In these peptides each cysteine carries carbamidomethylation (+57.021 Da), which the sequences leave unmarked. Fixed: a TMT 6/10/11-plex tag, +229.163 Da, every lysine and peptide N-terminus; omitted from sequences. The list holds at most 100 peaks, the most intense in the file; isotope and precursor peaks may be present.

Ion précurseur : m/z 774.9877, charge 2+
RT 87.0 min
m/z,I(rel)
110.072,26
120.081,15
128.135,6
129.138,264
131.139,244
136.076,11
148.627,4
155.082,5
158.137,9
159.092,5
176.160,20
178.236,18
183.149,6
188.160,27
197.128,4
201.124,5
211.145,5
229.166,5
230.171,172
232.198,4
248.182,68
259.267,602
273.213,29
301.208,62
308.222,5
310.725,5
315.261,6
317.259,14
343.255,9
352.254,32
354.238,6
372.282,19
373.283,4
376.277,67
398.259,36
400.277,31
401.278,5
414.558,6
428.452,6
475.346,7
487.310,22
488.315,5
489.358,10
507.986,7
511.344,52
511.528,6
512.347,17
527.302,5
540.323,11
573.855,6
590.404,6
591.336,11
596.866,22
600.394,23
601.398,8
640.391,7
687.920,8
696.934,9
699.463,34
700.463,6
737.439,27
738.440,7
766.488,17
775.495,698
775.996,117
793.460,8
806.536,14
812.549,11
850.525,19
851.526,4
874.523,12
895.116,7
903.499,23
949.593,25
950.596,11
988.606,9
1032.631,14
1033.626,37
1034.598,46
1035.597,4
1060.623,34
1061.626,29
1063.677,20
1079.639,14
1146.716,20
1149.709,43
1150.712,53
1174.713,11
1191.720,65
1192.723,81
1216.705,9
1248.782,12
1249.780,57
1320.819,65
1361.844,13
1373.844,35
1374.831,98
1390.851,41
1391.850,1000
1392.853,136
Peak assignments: 128.135 -> tag reporter; 129.138 -> tag reporter; 131.139 -> tag reporter; 230.171 -> intact tag; 273.213 -> a1; 301.208 -> b1; 372.282 -> a2; 373.283 -> a2 13C; 376.277 -> y1; 400.277 -> b2; 401.278 -> b2 13C; 487.310 -> b3; 488.315 -> b3 13C; 489.358 -> y2; 600.394 -> b4; 601.398 -> b4 13C; 640.391 -> y3; 699.463 -> b5; 700.463 -> b5 13C; 737.439 -> y4; 738.440 -> y4 13C; 812.549 -> b6; 850.525 -> y5; 851.526 -> y5 13C; 949.593 -> y6; 950.596 -> y6 13C; 1032.631 -> a8; 1060.623 -> b8; 1061.626 -> b8 13C; 1149.709 -> y8; 1150.712 -> y8 13C; 1248.782 -> y9
Candidate peptides:
1) AVSLVLPELK with a sodium ion in place of a proton (+21.982 Da); the site is not settled | uncertain

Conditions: The analysed material came from Bacillus subtilis PY79. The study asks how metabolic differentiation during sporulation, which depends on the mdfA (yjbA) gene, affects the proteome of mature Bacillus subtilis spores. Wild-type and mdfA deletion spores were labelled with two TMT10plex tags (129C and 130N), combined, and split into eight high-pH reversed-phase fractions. Experimental condition: strain: PY79; material: mature spores; extract: high pH reversed-phase peptide fraction; fraction: 6. Protease for the digest: trypsin. The mass spectrometer was Orbitrap Fusion.